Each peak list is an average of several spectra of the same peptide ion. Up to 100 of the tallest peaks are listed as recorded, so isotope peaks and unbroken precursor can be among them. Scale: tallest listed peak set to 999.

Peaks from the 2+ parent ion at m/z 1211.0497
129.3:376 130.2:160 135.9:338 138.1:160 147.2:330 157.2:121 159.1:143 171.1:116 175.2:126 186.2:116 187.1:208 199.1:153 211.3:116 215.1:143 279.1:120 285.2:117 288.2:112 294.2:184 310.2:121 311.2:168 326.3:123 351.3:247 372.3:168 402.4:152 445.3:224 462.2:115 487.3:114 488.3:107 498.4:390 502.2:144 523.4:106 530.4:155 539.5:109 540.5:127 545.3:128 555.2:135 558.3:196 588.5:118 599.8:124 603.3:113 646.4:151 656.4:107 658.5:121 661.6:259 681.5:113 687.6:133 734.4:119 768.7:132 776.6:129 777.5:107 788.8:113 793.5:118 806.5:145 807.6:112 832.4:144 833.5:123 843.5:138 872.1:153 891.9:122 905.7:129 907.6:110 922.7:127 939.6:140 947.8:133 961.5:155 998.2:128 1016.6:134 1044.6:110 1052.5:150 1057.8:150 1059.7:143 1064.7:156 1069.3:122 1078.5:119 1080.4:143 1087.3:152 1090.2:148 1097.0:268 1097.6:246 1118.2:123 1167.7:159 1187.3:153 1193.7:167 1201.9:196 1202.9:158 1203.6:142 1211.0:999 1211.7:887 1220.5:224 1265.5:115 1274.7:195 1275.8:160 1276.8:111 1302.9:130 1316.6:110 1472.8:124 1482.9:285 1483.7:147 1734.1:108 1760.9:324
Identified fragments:
135.9 → immonium Y
147.2 → y1
211.3 → b2-H2O
288.2 → a3
294.2 → y2
351.3 → y3
445.3 → b4
498.4 → y4
558.3 → b5
661.6 → y5
776.6 → y6
939.6 → y7
1044.6 → y16-H2O++
1220.5 → b10
1316.6 → y10
1472.8 → y11
1482.9 → b12
1760.9 → b14
Peptide candidates:
#1 LDSEIIYDRDFDYDYFGFK | 99%
Mods: none
Formula: C114H153N23O36
Theoretical neutral mass: 2420.0849 Da
Share of listed intensity explained: 23%
Bonds covered: 12 of 18
Order not fixed by the main ion series: L1-E4, I6-D8, F11-D12

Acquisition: Taxon: Zea mays. Peptide fragmentation: HCD. Low-resolution MS/MS; allow 0.5 m/z on fragment masses.